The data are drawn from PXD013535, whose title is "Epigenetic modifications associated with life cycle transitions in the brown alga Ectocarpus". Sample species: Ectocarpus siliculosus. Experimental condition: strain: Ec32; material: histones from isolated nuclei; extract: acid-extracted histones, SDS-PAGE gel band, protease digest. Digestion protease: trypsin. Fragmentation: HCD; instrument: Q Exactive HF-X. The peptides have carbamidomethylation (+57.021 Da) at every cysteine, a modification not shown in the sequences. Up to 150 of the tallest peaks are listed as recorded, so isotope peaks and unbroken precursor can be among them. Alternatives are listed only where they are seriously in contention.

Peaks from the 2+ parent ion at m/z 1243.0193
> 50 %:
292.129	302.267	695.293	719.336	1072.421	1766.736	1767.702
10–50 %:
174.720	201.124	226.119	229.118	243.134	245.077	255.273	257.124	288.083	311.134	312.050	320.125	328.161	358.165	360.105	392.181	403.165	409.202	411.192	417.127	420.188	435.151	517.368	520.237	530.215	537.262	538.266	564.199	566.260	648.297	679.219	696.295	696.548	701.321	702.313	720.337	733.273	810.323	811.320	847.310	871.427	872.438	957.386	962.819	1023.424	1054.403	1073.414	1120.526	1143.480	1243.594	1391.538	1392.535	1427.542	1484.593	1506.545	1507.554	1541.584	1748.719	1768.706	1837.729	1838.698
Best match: DLYQQAPQGGPEEDFDFGDDEL (prob. 99%)
Elemental formula: C108H149N25O43; Monoisotopic mass: 2484.0241 Da; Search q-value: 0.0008
Annotation:
- 695.293: y6
- 810.323: y7
- 957.386: y8
- 1072.421: y9
- 1427.542: y12
- 1484.593: y13
- 1541.584: y14
- 1766.736: y16
- 1837.729: y17
- 229.118: b2
- 392.181: b3
- 520.237: b4
- 648.297: b5
- 719.336: b6
- 243.134: y2-H2O
- 358.165: y3-H2O
- 530.215: y5-H2O
- 1054.403: y9-H2O
- 1748.719: y16-H2O
- 701.321: b6-H2O
- 702.313: b6-NH3
- 201.124: a2
- 226.119: int(PQ)
- 245.077: int(ED)
- 257.124: int(QQ)
- 288.083: int(GDD)
- 292.129: int(YQ)
- 320.125: int(DFG)
- 328.161: int(QQA)
- 360.105: int(DDE)
- 417.127: int(GDDE)
- 420.188: int(YQQ)
- 435.151: int(DFGD)
- 566.260: int(PQGGPE)
- 696.295: y6 M+1
- 720.337: b6 M+1
- 811.320: y7 M+1